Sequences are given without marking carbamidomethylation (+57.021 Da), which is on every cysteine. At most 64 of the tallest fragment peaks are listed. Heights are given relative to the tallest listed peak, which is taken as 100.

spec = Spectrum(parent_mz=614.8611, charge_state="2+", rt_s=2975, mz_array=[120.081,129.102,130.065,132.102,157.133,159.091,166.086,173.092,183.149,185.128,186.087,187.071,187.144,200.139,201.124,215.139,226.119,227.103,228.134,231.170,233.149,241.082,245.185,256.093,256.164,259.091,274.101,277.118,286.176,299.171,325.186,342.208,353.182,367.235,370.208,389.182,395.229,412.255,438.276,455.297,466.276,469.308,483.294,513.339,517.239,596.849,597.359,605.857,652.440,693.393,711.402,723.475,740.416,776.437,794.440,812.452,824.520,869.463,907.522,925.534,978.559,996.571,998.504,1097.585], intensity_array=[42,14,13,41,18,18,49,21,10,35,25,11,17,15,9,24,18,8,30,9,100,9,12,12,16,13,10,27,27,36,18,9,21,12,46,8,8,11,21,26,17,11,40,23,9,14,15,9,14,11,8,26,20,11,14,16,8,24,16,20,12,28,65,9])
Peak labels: 132.102 = y1, 233.149 = y2, 187.071 = b2, 274.101 = b3, 711.402 = b7, 812.452 = b8, 925.534 = b9, 996.571 = b10, 215.139 = y2-H2O, 286.176 = y3-H2O, 469.308 = y9-H2O(2+), 256.093 = b3-H2O, 693.393 = b7-H2O, 794.440 = b8-H2O, 907.522 = b9-H2O, 978.559 = b10-H2O, 605.857 = precursor-H2O(2+), 652.440 = int(PIKVTL)
Putative peptide: EGSPIKVTLATL (prob. 99%)
Mods: none
Molecular formula: C55H97N13O18
Calculated monoisotopic mass: 1227.7075 Da
Precursor error: +0.2 ppm
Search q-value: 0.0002
Source protein: Nucleophosmin (NPM1, P06748)
Position in protein: 68-79
Protein's organism: Homo sapiens
Measured neutral mass: 1227.708 Da

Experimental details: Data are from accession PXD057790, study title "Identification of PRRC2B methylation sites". This one is from Homo sapiens. The sample: strain: HEK 293T; extract: chymotrypsin digest. The sample was digested using chymotrypsin. Acquired on Q Exactive with HCD.